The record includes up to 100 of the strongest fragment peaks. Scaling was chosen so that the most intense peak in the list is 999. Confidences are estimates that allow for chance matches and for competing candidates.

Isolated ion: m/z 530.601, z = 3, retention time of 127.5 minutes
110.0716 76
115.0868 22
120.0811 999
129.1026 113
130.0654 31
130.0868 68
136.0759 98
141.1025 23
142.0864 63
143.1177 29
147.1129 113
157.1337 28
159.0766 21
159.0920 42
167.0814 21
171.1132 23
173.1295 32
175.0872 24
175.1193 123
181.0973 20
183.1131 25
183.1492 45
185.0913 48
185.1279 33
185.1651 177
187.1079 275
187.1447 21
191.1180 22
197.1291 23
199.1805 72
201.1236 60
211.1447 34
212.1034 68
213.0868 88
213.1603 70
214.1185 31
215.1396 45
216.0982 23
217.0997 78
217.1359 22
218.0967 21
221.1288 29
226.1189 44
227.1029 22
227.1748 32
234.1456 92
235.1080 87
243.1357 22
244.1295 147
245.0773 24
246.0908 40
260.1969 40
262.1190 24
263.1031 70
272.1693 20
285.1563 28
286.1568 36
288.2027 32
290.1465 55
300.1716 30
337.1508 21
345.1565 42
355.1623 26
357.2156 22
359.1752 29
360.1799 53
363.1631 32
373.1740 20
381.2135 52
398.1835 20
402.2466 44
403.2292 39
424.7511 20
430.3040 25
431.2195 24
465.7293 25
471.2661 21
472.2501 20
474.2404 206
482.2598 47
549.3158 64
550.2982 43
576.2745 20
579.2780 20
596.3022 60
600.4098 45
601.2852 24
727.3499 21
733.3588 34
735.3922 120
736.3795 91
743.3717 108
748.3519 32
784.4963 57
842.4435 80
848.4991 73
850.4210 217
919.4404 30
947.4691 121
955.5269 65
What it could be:
1. FDEGK(+58.01)LVFNTFSK - 0.70
2. something unlisted - 0.30
Neutral mass: 1588.781 Da
Peak labels: immonium F at 120.0811; y1-18 at 129.1026; y1-17 at 130.0868; y1 at 147.1129; y2 at 234.1456; a2 at 235.1080; b2 at 263.1031; y5-17^2+ at 290.1465; internal EGK(+58.01)-18 at 355.1623; internal GK(+58.01)L at 357.2156; internal EGK(+58.01) at 373.1740; y3 at 381.2135; y4 at 482.2598; y5-17 at 579.2780; y5 at 596.3022; y6 at 743.3717; b6 at 748.3519; y7 at 842.4435; y8 at 955.5269

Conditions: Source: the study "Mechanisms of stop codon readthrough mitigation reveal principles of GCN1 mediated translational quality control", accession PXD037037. The study covers Caenorhabditis elegans and Homo sapiens. The digest was prepared with trypsin. Spectra from Q Exactive HF, fragmentation method HCD.